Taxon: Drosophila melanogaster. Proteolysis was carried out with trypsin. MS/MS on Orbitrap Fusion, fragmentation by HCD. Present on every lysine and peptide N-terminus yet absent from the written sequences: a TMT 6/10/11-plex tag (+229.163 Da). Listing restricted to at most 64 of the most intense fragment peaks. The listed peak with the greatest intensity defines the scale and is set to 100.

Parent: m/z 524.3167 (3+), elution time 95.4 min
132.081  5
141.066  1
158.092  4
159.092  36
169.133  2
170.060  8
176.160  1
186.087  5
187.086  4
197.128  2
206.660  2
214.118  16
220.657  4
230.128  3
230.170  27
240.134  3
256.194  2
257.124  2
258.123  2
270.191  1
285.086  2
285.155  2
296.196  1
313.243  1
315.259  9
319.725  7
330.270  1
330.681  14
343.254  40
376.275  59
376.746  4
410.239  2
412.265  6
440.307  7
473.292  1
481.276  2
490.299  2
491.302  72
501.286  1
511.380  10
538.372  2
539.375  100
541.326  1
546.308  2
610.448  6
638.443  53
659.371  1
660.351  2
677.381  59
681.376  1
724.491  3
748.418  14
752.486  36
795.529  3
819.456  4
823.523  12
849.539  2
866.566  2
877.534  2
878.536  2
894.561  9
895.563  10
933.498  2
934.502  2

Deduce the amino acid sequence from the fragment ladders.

The neutral mass of the precursor (m/z 524.3167, 3+) is 1569.928 Da.

With water plus a proton (19.018) as the starting point, the y ladder from the C-terminus reads:
y1 376.275: +357.257 = K(+229.16)
y2 491.302: +115.027 = D
y3 677.381: +186.079 = W
y4 748.418: +71.037 = A
y5 819.456: +71.038 = A
y6 933.498: +114.042 = N
From the last y ion to the intact peptide (MH+): 637.44 = an unassigned stretch

b ladder from the N-terminus, baseline proton = 1.007:
b1 343.254: +342.247 = L/I with the terminal +229.16
b2 440.307: +97.053 = P
b3 539.375: +99.068 = V
b4 638.443: +99.068 = V
b5 752.486: +114.043 = N
b6 823.523: +71.037 = A
b7 894.561: +71.038 = A
Beyond the last b ion, up to the whole peptide (MH+, less water): 658.36 = an unassigned stretch

The match is the peptide LPVVNAAWDK. Its calculated mass is 1569.928 Da. The mass differences alone cannot distinguish L from I.

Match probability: 99%
Peak labels: 539.375: b3, 491.302: y2, 376.275: y1, 677.381: y3, 638.443: b4, 343.254: b1, 752.486: b5, 159.092: immonium W, 230.170: tag ion, 214.118: VN internal, 748.418: y4, 330.681: y3-NH3^2, 823.523: b6, 511.380: a3, 895.563: b7 iso1, 894.561: b7, 315.259: a1, 440.307: b2, 610.448: a4, 186.087: NA internal, 158.092: NA-CO internal, 819.456: y5, 795.529: a6, 724.491: a5, 230.128: AW-CO internal, 410.239: PVVN internal, 878.536: b7-NH3 iso1, 197.128: PV internal, 877.534: b7-NH3, 866.566: a7, 934.502: y6 iso1, 933.498: y6, 258.123: AW internal, 169.133: PV-CO internal, 285.155: VNA internal, 257.124: NAA internal, 660.351: y3-NH3, 481.276: PVVNA internal, 296.196: PVV internal, 473.292: y2-H2O, 659.371: y3-H2O